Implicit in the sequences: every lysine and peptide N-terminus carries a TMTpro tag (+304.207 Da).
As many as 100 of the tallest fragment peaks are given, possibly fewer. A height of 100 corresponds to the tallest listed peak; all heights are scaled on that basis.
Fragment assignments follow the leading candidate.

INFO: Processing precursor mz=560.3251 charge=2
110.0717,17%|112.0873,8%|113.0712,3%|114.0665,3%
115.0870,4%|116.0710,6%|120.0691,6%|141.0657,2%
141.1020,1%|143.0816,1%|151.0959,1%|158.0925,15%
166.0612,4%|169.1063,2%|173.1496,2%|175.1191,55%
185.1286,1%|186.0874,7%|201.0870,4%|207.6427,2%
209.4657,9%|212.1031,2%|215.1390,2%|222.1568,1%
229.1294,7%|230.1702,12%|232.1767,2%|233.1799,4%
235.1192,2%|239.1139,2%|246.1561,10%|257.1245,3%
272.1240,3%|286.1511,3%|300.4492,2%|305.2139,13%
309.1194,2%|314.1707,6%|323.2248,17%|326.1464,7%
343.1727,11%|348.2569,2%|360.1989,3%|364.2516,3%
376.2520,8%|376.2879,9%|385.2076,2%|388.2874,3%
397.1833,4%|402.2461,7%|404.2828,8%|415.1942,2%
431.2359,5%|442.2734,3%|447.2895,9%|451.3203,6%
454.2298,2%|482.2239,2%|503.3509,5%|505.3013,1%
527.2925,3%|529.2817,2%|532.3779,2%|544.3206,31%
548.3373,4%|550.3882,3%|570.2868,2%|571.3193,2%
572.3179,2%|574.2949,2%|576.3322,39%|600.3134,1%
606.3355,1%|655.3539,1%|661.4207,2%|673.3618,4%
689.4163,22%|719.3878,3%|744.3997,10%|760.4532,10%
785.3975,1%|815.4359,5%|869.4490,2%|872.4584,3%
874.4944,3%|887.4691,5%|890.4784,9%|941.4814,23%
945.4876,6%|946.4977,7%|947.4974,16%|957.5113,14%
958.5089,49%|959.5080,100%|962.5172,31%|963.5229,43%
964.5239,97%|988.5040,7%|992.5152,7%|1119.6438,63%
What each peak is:
mz,ion
175.1191,y1
246.1561,y2
360.1989,y3
431.2359,y4
544.3206,y5
673.3618,y6
744.3997,y7
376.2520,b1
447.2895,b2
576.3322,b3
689.4163,b4
760.4532,b5
874.4944,b6
158.0925,y1-17
229.1294,y2-17
343.1727,y3-17
527.2925,y5-17
655.3539,y6-18
348.2569,a1
548.3373,a3
661.4207,a4
1119.6438,prec
257.1245,internal-ANA
314.1707,internal-AEL
385.2076,internal-AELA
112.0873,immonium R-17
305.2139,cleaved tag
Likeliest peptide: AAELANAR
Assignment confidence: 99%
Mods: only the fixed ones | Chemical formula: C41[13C]7H83N13[15N]2O15 | Calculated mass: 1118.6369 Da | Mass error: -1.1 ppm | Observed mass: 1118.636 Da | Order taken from the database: none

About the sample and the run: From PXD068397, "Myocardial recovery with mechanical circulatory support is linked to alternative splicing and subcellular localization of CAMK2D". Taxon: Homo sapiens. The study seeks molecular signatures of myocardial recovery (reverse remodeling) after left ventricular assist device support in heart failure. Paired pre- and post-LVAD myocardial samples from responders and non-responders, plus non-failing control hearts, were profiled by RNA-seq and TMT proteomics and phosphoproteomics, with follow-up in rodent cardiomyocytes and engineered heart tissues. Enzymatic digestion was performed using trypsin. Acquired on Q Exactive HF-X. The peak lists were processed by MaxQuant, which moves fragments of known charge to their 1+ m/z.